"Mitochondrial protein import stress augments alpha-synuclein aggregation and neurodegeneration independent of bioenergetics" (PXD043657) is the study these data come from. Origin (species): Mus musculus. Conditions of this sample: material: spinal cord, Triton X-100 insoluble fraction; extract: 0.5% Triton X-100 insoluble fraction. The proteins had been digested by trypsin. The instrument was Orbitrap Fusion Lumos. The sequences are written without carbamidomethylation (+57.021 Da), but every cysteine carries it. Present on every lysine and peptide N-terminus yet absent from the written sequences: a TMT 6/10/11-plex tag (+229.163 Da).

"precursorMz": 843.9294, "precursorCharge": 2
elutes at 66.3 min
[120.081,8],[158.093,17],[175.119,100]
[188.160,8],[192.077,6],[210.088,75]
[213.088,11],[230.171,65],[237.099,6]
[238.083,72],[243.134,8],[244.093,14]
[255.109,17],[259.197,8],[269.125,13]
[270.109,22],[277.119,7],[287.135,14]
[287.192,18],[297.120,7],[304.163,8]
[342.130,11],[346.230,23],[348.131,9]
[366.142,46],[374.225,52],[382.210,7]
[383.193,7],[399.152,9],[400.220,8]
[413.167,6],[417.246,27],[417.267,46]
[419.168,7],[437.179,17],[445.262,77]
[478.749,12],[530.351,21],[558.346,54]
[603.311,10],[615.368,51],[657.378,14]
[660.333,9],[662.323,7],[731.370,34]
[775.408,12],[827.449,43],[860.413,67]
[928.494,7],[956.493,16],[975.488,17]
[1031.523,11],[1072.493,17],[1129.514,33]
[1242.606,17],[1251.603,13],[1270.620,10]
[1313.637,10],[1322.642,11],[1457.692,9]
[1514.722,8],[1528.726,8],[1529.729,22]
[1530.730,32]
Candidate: GSALGPDEAGGELER [99%]
Modified residues: only the fixed ones | Monoisotopic mass: 1685.8423 Da | Precursor mass error: +1.1 ppm | Taxon: Mus musculus
Interpreted peaks: 175.119 (y1), 304.163 (y2), 417.246 (y3), 603.311 (y5), 660.333 (y6), 731.370 (y7), 860.413 (y8), 1072.493 (y10), 1129.514 (y11), 1242.606 (y12), 1313.637 (y13), 287.192 (b1), 374.225 (b2), 445.262 (b3), 558.346 (b4), 615.368 (b5), 827.449 (b7), 956.493 (b8), 1270.620 (b12), 158.093 (y1-NH3), 287.135 (y2-NH3), 400.220 (y3-NH3), 259.197 (a1), 346.230 (a2), 417.267 (a3), 530.351 (a4), 928.494 (a8), 213.088 (int PD), 243.134 (int EL), 244.093 (int GGE), 270.109 (int GPD), 342.130 (int PDE), 383.193 (int LGPD), 399.152 (int GPDE), 413.167 (int PDEA), 230.171 (tag ion)